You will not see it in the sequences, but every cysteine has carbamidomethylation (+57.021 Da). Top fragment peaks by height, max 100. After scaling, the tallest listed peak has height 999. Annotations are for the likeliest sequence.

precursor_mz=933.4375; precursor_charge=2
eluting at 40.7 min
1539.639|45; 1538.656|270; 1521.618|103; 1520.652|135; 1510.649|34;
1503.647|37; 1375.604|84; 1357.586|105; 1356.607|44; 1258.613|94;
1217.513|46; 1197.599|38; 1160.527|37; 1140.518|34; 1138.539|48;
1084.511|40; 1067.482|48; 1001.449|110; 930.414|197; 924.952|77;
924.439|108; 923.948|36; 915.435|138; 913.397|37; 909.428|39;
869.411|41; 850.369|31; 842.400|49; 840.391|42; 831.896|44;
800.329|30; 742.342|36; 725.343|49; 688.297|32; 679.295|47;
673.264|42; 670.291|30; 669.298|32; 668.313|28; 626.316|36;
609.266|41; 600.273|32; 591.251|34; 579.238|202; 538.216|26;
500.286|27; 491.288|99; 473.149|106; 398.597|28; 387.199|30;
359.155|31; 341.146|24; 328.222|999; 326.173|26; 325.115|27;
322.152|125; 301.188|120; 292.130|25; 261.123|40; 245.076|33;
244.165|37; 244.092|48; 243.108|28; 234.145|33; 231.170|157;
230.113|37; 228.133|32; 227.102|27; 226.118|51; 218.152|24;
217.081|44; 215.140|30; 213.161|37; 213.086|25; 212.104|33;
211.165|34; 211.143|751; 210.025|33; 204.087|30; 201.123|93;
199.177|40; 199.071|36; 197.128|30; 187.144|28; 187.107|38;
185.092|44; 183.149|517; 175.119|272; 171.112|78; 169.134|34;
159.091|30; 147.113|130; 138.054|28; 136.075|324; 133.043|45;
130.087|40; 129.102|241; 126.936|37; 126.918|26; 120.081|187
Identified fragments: [(231.170, "y2"), (328.222, "y3"), (491.288, "y4"), (600.273, "b5"), (930.414, "b8"), (1001.449, "b9"), (1217.513, "b11"), (609.266, "b11++"), (1375.604, "b13"), (688.297, "b13++"), (1538.656, "b14"), (213.161, "y2-H2O"), (226.118, "b2-NH3"), (341.146, "b3-NH3"), (913.397, "b8-NH3"), (1357.586, "b13-H2O"), (679.295, "b13-H2O++"), (1520.652, "b14-H2O"), (1521.618, "b14-NH3"), (924.439, "p-H2O++"), (359.155, "int(ATDA)"), (133.043, "Imm-C(cam)"), (136.075, "Imm-Y")]
Matches:
- NKDNQCGIATDASYPLV: 0.90
Intensity explained: 37%
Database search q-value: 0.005
Protein match: Cathepsin L (AWC38_SpisGene15136, A0A2B4RUD4)
Organism: Stylophora pistillata

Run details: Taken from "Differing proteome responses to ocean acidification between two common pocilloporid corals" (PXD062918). The analysed material came from Stylophora pistillata. The sample: material: whole body tissue; treatment: seawater pCO2 ~940 ppm; time: 62 days; medium: seawater at 28 C; method: Q Exactive HF, label-free. Protein cleavage by trypsin. Fragmented by HCD.